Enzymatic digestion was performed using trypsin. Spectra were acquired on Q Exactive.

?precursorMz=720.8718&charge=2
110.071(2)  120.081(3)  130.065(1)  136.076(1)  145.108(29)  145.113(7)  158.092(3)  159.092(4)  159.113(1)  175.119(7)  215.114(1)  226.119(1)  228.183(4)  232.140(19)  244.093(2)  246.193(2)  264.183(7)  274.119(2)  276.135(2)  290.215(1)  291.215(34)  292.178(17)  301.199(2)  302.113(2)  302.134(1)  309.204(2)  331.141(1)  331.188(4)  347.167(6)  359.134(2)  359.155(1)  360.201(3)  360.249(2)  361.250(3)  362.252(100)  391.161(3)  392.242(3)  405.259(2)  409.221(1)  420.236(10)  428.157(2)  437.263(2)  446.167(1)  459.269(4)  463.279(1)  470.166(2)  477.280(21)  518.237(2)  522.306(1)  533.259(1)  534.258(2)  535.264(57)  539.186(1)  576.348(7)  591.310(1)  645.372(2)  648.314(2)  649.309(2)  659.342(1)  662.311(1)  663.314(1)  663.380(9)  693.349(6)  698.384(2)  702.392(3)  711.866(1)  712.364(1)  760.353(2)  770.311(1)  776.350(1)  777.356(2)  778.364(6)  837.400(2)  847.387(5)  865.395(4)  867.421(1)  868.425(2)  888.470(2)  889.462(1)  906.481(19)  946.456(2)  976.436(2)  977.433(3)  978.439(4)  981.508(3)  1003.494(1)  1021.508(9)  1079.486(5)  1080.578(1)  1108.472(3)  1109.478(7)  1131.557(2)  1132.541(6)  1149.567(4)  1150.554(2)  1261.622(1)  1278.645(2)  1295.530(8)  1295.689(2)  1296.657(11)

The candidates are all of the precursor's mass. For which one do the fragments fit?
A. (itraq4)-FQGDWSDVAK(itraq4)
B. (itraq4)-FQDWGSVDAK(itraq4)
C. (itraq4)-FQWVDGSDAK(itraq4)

Selected: B, (itraq4)-FQDWGSVDAK(itraq4). b and y ions matched: 11 for A, 14 for B and 8 for C.

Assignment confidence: high, 99%
Peak identities: 291.215: y1; 362.252: y2; 477.280: y3; 576.348: y4; 663.380: y5; 906.481: y7; 1021.508: y8; 1149.567: y9; 292.178: b1; 420.236: b2; 535.264: b3; 778.364: b5; 865.395: b6; 1079.486: b8; 459.269: y3-18; 645.372: y5-18; 702.392: y6-18; 888.470: y7-18; 889.462: y7-17; 1003.494: y8-18; 1131.557: y9-18; 1132.541: y9-17; 518.237: b3-17; 760.353: b5-18; 847.387: b6-18; 946.456: b7-18; 264.183: a1; 392.242: a2; 837.400: a6; 711.866: precursor-18^2; 712.364: precursor-17^2; 244.093: internal QD; 274.119: internal DW-28; 302.113: internal DW; 302.134: internal SVD; 331.141: internal WGS; 359.134: internal DWG; 359.155: internal GSVD; 446.167: internal DWGS; 120.081: imm(F); 159.092: imm(W); 145.108: whole tag